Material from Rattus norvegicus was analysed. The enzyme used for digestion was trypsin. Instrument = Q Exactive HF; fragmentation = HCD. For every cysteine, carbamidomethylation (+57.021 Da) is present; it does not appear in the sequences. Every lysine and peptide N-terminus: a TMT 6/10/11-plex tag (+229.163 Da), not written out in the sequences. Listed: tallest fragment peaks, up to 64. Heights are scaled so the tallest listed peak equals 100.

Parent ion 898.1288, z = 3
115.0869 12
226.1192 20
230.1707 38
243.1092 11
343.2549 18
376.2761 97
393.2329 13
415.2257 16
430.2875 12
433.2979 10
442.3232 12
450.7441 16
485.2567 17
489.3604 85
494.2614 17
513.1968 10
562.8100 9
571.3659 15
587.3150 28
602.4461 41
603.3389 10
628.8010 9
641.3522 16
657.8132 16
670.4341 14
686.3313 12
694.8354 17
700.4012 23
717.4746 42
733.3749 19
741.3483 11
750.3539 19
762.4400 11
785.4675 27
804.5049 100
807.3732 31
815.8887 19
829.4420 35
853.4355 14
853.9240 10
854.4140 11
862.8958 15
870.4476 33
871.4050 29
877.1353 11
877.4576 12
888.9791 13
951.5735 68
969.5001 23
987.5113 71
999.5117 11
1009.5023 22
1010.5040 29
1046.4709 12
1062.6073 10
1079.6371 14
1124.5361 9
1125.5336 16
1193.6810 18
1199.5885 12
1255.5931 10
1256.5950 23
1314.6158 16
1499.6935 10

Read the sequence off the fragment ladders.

Given a precursor m/z of 898.1288 and a charge of 3+, the neutral mass equals 2691.365 Da.

With water plus a proton (19.018) as the starting point, the y ladder from the C-terminus reads:
y1 376.2761: +357.2583 = K(+229.16)
y2 489.3604: +113.0843 = L/I
y3 602.4461: +113.0857 = L/I
y4 717.4746: +115.0285 = D
y5 804.5049: +87.0303 = S
y6 951.5735: +147.0686 = F
y7 1079.6371: +128.0636 = Q
y8 1193.6810: +114.0439 = N
From the last y ion to the whole peptide (MH+): 1498.69 = a stretch that the mass alone does not identify

b series, read from the N-terminus, starting from a proton (1.007):
b1 393.2329: +392.2256 = Y with the terminal +229.16
b3 587.3150: +194.0821 = a gap (could be G + H, in either order)
b4 700.4012: +113.0862 = L/I
b5 829.4420: +129.0408 = E
b7 987.5113: +158.0693 = a gap (could be A + S, or G + T, in either order)
b9 1199.5885: +212.0772 = a gap (could be D + P, in either order)
b10 1314.6158: +115.0273 = D
b12 1499.6935: +185.0777 = a gap (could be A + N, or G + Q, in either order)

Result: Y<gap 194.0821>LE<gap 158.0693><gap 212.0772>D<gap 185.0777>NQFSDLLK, incomplete where a mass is shown. Any L could be I.

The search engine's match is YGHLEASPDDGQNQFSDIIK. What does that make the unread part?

194.0821 = GH (calculated 194.080)
158.0693 = AS (calculated 158.069)
212.0772 = PD (calculated 212.080)
185.0777 = GQ (calculated 185.080)
The whole peptide comes to 2691.355 Da, against 2691.365 measured.

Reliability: firm, 99%
Fragment ions:
230.17  intact tag
243.11  int(QN)
376.28  y1
393.23  b1
415.23  b5²⁺
450.74  b6²⁺
485.26  b7-H2O²⁺
489.36  y2
494.26  b7²⁺
513.20  int(PDDGQ)
587.32  b3
602.45  y3
657.81  b10²⁺
686.33  b11²⁺
700.40  b4
717.47  y4
741.35  b12-H2O²⁺
750.35  b12²⁺
804.50  y5
807.37  b13²⁺
829.44  b5
853.44  y13²⁺
862.90  b14-NH3²⁺
871.41  b14²⁺
951.57  y6
969.50  b7-H2O
987.51  b7
1062.61  y7-NH3
1079.64  y7
1193.68  y8
1199.59  b9
1314.62  b10
1499.69  b12